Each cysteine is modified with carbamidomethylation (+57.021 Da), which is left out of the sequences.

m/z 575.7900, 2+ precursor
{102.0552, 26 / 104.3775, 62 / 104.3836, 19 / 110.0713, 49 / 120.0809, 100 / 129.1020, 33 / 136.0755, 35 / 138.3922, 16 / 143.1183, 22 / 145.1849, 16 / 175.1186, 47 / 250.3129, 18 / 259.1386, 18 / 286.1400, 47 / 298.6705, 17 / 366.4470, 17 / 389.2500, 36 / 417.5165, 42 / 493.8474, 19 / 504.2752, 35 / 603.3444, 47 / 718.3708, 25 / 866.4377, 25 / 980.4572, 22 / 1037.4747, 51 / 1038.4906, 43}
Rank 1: IGDFDVDLTR
Assignment confidence: 99%
Alternative assignments: none close
Modified residues: none; Elemental formula: C50H79N13O18; Monoisotopic mass: 1149.5666 Da; Matched intensity: 45%; From protein: Imidazoleglycerol-phosphate dehydratase (hisB, Q7WDY2); Protein's organism: Bordetella bronchiseptica; Neutral mass: 1149.565 Da; Order taken from the database: I1-G2, L8-T9
Annotated peaks:
175.1186 y1
389.2500 y3
504.2752 y4
603.3444 y5
718.3708 y6
980.4572 y8
286.1400 b3
259.1386 y2-NH3
143.1183 a2
120.0809 imm F

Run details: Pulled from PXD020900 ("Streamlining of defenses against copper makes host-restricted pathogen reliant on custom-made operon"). The specimen is from Bordetella bronchiseptica. The sample: material: cells; medium: Stainer-Scholte medium. The protein sample was treated with trypsin for digestion. The instrument in this experiment was Q Exactive.